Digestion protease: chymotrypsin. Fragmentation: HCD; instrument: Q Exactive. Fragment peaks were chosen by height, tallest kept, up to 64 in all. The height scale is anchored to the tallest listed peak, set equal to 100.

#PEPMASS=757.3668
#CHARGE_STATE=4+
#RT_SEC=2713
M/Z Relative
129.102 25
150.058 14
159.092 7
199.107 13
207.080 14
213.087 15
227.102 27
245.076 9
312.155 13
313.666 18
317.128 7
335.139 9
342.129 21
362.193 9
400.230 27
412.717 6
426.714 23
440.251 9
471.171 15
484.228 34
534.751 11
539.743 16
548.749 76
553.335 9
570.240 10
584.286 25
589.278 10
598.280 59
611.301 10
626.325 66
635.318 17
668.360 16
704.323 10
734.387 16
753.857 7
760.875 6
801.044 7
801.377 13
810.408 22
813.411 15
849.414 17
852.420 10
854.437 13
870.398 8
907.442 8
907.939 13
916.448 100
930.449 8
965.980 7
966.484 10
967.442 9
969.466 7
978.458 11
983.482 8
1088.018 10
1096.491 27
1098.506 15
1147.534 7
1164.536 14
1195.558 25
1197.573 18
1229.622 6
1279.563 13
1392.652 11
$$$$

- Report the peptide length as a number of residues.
  The peptide is 26 residues long.

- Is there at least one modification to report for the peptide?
  No.

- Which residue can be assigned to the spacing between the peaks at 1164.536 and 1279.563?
  The residue matching the gap of 115.027 is aspartate (D), residue mass 115.027.

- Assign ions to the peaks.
  150.058 [y1 +M]; 207.080 [y2 +G]; 335.139 [y3 +Q]; 635.318 [y6 +KTA]; 734.387 [y7 +V]; 849.414 [y8 +D]; 978.458 [y9 +E]; 1164.536 [y10 +W]; 1279.563 [y11 +D]; 1392.652 [y12 +L]; 760.875 [y13^2+ +K]; 810.408 [y14^2+ +V]; 916.448 [y16^2+ +PD]; 611.301 [y16^3+]; 965.980 [y17^2+ +V]; 1088.018 [y19^2+ +DE]; 801.044 [y21^3+ +PE]; 400.230 [b3 +RKD]; 626.325 [b5 +PE]; 313.666 [b5^2+]; 362.193 [b6^2+ +P]; 852.420 [b7 +E]; 426.714 [b7^2+]; 967.442 [b8 +D]; 484.228 [b8^2+]; 1096.491 [b9 +E]; 548.749 [b9^2+]; 1195.558 [b10 +V]; 598.280 [b10^2+]; 704.323 [b12^2+ +PD]; 753.857 [b13^2+ +V]; 317.128 [y3-H2O]; 907.442 [y16-H2O^2+]; 907.939 [y16-NH3^2+]; 539.743 [b9-H2O^2+]; 589.278 [b10-H2O^2+]; 199.107 [int PE-CO]; 213.087 [int DP]; 227.102 [int PE]; 245.076 [int ED]; 312.155 [int VPD]; 342.129 [int DPE]; 440.251 [int PDVK]; 471.171 [int EPED]; 553.335 [int PDVKL]; 570.240 [int PEDEV]; 668.360 [int PDVKLD]; 159.092 [imm W]; 801.377 [y21^3+ M+1]; 966.484 [y17^2+ M+1]

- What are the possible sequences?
  1. RKDPEPEDEVPDVKLDWEDVKTAQGM, 0.99